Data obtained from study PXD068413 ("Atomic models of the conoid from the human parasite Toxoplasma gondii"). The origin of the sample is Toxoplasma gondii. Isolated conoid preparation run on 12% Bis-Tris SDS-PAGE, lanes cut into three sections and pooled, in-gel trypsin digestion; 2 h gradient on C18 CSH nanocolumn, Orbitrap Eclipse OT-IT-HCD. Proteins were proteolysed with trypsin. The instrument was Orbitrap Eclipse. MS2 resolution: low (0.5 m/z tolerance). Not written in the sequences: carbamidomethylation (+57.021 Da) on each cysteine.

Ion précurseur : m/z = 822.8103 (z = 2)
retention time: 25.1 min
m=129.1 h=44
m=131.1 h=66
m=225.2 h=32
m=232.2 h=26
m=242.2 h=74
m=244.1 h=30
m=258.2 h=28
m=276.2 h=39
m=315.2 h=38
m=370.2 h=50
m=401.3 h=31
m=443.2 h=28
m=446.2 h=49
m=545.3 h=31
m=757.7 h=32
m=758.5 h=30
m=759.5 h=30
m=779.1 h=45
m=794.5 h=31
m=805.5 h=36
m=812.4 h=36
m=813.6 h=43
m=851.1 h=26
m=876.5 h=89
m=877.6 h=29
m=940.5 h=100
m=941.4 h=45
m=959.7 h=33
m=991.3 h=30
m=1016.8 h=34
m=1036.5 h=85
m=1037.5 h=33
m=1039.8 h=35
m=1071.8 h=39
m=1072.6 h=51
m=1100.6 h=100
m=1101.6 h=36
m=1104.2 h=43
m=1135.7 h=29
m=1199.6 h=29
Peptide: AGADMVCPSDM[Oxidation]M[Oxidation]DGR
ID confidence: 0.90
Theoretical neutral mass: 1643.6048 Da
Matched intensity: 31%
Backbone bonds with an ion: 6 of 14
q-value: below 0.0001
Taxon: Toxoplasma gondii
Measured neutral mass: 1643.606 Da
Fragment matches:
m=129.1 h=44 b(2)
m=131.1 h=66 unassigned
m=225.2 h=32 unassigned
m=232.2 h=26 y(2)
m=242.2 h=74 unassigned
m=244.1 h=30 unassigned
m=258.2 h=28 unassigned
m=276.2 h=39 unassigned
m=315.2 h=38 b(4)
m=370.2 h=50 unassigned
m=401.3 h=31 unassigned
m=443.2 h=28 unassigned
m=446.2 h=49 b(5)
m=545.3 h=31 b(6)
m=757.7 h=32 unassigned
m=758.5 h=30 unassigned
m=759.5 h=30 unassigned
m=779.1 h=45 unassigned
m=794.5 h=31 unassigned
m=805.5 h=36 unassigned
m=812.4 h=36 unassigned
m=813.6 h=43 prec-H2O²⁺
m=851.1 h=26 unassigned
m=876.5 h=89 unassigned
m=877.6 h=29 unassigned
m=940.5 h=100 y(8)
m=941.4 h=45 y(8) isotope
m=959.7 h=33 unassigned
m=991.3 h=30 unassigned
m=1016.8 h=34 unassigned
m=1036.5 h=85 unassigned
m=1037.5 h=33 unassigned
m=1039.8 h=35 unassigned
m=1071.8 h=39 unassigned
m=1072.6 h=51 unassigned
m=1100.6 h=100 y(9)
m=1101.6 h=36 y(9) isotope
m=1104.2 h=43 unassigned
m=1135.7 h=29 unassigned
m=1199.6 h=29 y(10)